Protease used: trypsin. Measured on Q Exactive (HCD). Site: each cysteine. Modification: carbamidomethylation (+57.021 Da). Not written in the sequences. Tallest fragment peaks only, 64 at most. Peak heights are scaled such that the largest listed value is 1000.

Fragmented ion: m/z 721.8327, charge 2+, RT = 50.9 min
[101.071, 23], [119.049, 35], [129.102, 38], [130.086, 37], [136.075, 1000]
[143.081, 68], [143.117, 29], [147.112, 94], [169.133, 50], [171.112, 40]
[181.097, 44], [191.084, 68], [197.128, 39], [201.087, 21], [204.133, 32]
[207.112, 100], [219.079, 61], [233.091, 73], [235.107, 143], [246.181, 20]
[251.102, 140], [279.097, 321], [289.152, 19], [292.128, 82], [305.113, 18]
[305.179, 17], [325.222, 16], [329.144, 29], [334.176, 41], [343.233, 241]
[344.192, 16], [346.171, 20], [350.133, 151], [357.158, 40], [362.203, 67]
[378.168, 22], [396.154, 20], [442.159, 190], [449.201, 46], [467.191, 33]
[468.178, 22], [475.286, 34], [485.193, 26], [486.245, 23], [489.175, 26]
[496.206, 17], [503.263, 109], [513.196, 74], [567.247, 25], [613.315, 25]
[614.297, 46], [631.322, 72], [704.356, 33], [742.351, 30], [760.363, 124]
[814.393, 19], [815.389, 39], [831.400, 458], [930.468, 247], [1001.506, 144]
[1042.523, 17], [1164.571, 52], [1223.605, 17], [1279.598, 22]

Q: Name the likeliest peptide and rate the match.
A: YDYAVAEQCPVK, probability 99%

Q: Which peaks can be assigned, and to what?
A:
147.112: y1 +K
246.181: y2 +V
343.233: y3 +P
503.263: y4 +C
631.322: y5 +Q
760.363: y6 +E
831.400: y7 +A
930.468: y8 +V
1001.506: y9 +A
1164.571: y10 +Y
1279.598: y11 +D
279.097: b2 +YD
442.159: b3 +Y
513.196: b4 +A
129.102: y1-H2O
130.086: y1-NH3
325.222: y3-H2O
614.297: y5-NH3
742.351: y6-H2O
251.102: a2
143.117: int. AV-CO
169.133: int. PV-CO
171.112: int. AV
197.128: int. PV
201.087: int. AE
207.112: int. YA-CO
235.107: int. YA
329.144: int. AEQ
334.176: int. YAV
350.133: int. DYA
357.158: int. CPV
449.201: int. DYAV
489.175: int. AEQC
101.071: immonium Q
136.075: immonium Y

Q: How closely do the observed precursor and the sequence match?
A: Computed m/z 721.8347, giving -2.7 ppm error.

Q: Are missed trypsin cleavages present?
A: Count: 0.

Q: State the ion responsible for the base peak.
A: m/z 136.075 represents immonium Y, namely the immonium ion of tyrosine.